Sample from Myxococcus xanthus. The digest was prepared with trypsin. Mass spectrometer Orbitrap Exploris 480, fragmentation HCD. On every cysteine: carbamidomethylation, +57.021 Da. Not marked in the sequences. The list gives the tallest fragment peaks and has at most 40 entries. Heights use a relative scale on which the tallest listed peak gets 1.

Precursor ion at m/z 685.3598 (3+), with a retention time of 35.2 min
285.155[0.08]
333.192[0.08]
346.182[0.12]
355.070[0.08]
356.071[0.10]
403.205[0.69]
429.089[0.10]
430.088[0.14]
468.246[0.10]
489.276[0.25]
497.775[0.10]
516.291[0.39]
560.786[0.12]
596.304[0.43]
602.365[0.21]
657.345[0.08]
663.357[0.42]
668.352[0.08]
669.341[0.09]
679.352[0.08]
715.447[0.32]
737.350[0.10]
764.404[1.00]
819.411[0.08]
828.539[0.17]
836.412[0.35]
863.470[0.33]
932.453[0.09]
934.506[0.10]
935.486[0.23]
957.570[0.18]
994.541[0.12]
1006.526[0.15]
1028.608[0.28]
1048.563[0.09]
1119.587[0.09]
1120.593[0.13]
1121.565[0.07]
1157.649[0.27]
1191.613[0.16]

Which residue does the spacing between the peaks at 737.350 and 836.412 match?
Observed difference: 99.062. Matching residue: valine (V). Residue mass: 99.068.

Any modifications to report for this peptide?
No modification to report.

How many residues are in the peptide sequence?
Peptide length = 20 residues.

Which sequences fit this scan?
KNYTTEVVANAVTFLGGGGR
Confidence: secure

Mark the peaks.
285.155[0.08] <int VAN>
333.192[0.08] <n/a>
346.182[0.12] <y4>
355.070[0.08] <n/a>
356.071[0.10] <n/a>
403.205[0.69] <y5>
429.089[0.10] <n/a>
430.088[0.14] <n/a>
468.246[0.10] <b8^2>
489.276[0.25] <n/a>
497.775[0.10] <n/a>
516.291[0.39] <y6>
560.786[0.12] <b10^2>
596.304[0.43] <b11^2>
602.365[0.21] <n/a>
657.345[0.08] <n/a>
663.357[0.42] <y7>
668.352[0.08] <n/a>
669.341[0.09] <n/a>
679.352[0.08] <parent-H2O^3>
715.447[0.32] <n/a>
737.350[0.10] <b6>
764.404[1.00] <y8>
819.411[0.08] <n/a>
828.539[0.17] <n/a>
836.412[0.35] <b7>
863.470[0.33] <y9>
932.453[0.09] <n/a>
934.506[0.10] <y10>
935.486[0.23] <b8>
957.570[0.18] <n/a>
994.541[0.12] <n/a>
1006.526[0.15] <b9>
1028.608[0.28] <n/a>
1048.563[0.09] <y11>
1119.587[0.09] <y12>
1120.593[0.13] <n/a>
1121.565[0.07] <n/a>
1157.649[0.27] <n/a>
1191.613[0.16] <b11>